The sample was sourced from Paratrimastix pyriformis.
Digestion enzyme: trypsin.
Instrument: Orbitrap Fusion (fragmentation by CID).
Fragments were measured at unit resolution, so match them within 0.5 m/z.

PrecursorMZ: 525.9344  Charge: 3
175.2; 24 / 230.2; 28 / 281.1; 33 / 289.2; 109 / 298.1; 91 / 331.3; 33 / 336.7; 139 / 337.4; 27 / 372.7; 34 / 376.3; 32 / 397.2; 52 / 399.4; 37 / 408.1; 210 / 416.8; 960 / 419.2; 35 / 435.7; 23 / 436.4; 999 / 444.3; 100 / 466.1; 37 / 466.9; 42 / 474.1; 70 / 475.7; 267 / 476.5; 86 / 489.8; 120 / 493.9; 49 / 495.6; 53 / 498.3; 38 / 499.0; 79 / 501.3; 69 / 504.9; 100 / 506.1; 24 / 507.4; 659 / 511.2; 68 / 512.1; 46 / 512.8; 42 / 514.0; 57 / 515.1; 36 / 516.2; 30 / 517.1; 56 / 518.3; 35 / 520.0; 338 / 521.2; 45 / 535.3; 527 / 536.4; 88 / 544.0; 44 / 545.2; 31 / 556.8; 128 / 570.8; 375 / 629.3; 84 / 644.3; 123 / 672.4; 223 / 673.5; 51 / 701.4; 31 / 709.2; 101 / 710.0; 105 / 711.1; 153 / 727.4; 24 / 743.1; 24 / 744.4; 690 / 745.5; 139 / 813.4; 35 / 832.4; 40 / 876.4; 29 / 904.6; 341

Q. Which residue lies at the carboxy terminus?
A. Arginine [R].

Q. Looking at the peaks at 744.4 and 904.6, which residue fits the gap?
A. The gap amounts to 160.2; the matching residue is cysteine (C) with carbamidomethylation at residue mass 160.0.

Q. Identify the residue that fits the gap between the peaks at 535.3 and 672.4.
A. Spacing 137.1 -> histidine (H), residue mass 137.1.

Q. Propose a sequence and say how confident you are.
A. [+229.1629]-TIGQDC[+57.0215]HVFGGR, 0.99

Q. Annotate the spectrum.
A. y1 (175.2) | y3 (289.2) | b1 (331.3) | y6++ (336.7) | y7++ (416.8) | y4-NH3 (419.2) | y4 (436.4) | b2 (444.3) | b3 (501.3) | prec-H2O+++ (520.0) | y5 (535.3) | y5 isotope (536.4) | b8++ (570.8) | b4 (629.3) | b9++ (644.3) | y6 (672.4) | y6 isotope (673.5) | b11++ (701.4) | b5-NH3 (727.4) | b5 (744.4) | b5 isotope (745.5) | y7 (832.4) | b6 (904.6)

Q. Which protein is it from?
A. UTP--glucose-1-phosphate uridylyltransferase (PAPYR_4416, A0ABQ8UMH6), residues 859 to 870.

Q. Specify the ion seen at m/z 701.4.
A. m/z 701.4 is due to b11++, that is, the first 11 residues (TIGQDCHVFGG), charge 2+.

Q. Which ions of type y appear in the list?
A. y1, y3, y4, y5, y6 and y7.